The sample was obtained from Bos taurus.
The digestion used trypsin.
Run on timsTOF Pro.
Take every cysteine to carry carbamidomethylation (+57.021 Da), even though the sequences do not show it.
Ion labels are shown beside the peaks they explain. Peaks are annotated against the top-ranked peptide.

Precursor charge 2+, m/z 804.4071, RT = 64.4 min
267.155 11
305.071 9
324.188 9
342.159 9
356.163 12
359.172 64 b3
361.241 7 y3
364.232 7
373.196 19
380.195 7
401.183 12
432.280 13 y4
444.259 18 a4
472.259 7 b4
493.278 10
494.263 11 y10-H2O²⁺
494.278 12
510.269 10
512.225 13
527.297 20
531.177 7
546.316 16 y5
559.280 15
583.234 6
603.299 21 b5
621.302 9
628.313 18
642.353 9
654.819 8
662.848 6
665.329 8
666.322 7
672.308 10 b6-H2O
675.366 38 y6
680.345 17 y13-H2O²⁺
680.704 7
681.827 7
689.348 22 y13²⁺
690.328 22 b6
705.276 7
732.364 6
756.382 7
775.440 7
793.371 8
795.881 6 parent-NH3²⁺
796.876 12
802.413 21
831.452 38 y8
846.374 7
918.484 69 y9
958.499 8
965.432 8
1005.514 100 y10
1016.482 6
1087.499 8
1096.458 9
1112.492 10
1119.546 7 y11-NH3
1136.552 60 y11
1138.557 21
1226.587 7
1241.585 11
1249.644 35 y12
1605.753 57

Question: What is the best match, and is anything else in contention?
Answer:
1) VMQLMSSGVENALTK: 0.99

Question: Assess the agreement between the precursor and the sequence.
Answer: The error is -3.9 ppm, given a calculated m/z of 804.4102.